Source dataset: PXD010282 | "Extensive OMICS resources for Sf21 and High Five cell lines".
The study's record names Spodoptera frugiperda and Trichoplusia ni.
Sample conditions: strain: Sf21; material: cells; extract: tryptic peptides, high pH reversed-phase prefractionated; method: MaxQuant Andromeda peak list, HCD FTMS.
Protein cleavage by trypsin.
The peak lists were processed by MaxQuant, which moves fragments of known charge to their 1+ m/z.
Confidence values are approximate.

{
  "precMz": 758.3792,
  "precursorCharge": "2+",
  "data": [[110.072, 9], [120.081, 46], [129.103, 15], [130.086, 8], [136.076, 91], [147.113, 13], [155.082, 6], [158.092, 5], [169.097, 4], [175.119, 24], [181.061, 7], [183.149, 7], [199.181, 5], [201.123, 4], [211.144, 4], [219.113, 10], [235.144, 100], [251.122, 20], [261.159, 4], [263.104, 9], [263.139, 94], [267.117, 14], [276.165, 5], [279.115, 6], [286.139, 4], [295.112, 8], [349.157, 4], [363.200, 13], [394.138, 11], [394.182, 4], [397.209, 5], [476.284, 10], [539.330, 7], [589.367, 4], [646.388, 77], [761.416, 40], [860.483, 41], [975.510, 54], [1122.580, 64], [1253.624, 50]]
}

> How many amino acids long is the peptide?
The peptide is 13 residues long.

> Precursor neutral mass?
1514.744 Da, which is the difference m/z − 1.00728 multiplied by 2.

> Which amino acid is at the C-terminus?
R, that is, arginine.

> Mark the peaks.
120.08 imm F
136.08 imm Y
158.09 y1-NH3
175.12 y1
201.12 int. LS
235.14 a2
251.12 int. MF-CO
263.10 int. FD
263.14 b2
267.12 int. YM-CO
276.17 y2
279.12 int. MF
286.14 int. DGL
295.11 int. YM
363.20 y3
394.18 b3
476.28 y4
589.37 y5
646.39 y6
761.42 y7
860.48 y8
975.51 y9
1122.58 y10
1253.62 y11

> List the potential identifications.
VYMFDVDGLLSTR
Estimated confidence: 99%
Not ruled out: n/a

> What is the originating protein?
Malic enzyme (SFRICE_002061, A0A2H1V9X6, Spodoptera frugiperda), residues 372 to 384; it is shared, with other genes numbering 2.

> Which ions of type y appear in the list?
y1, y2, y3, y4, y5, y6, y7, y8, y9, y10 and y11.